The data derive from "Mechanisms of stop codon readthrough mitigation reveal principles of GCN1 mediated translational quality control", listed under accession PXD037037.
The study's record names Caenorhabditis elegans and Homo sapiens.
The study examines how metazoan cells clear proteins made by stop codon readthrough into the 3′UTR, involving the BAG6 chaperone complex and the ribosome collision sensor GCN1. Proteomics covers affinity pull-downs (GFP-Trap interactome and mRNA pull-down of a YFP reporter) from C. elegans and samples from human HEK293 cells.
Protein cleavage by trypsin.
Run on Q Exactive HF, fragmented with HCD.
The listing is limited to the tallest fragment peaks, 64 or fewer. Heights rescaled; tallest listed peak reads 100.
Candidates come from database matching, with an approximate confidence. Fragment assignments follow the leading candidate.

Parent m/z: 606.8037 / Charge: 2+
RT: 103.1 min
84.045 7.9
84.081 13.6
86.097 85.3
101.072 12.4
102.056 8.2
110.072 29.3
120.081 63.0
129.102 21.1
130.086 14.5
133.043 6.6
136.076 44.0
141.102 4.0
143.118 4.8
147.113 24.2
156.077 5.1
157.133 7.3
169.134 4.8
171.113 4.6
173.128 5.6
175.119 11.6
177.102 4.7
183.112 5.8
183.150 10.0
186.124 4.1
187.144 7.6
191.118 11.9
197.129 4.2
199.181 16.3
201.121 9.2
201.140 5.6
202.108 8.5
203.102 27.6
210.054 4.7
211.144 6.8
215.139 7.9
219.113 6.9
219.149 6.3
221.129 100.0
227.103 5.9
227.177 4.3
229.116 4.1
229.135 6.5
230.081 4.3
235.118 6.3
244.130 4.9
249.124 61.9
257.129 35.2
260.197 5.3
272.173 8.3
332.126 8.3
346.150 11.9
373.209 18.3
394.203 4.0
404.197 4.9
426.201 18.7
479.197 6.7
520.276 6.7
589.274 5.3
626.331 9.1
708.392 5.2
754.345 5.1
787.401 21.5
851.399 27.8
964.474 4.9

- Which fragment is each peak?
  y1+ +K (147.113), y3+ +PE (373.209), y4+ +F (520.276), y6+ +SM[Oxidation] (754.345), y7+ +P (851.399), y7++ (426.201), y8+ +L (964.474), b2+ +TF (249.124), y1-H2O+ (129.102), y1-NH3+ (130.086), y7-CH4SO+ (787.401), y7-CH4SO++ (394.203), a2+ (221.129), int LP-CO (183.150), int LP (211.144), int PE (227.103), int PSM[Oxidation] (332.126), int PSM[Oxidation]F (479.197), immonium E-H2O (84.045), immonium K-NH3 (84.081), immonium L/I (86.097), immonium E (102.056), immonium F (120.081)

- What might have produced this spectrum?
  TFLPSM[Oxidation]FPEK (confidence 99%)

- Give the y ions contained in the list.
  y1, y3, y4, y6, y7 and y8.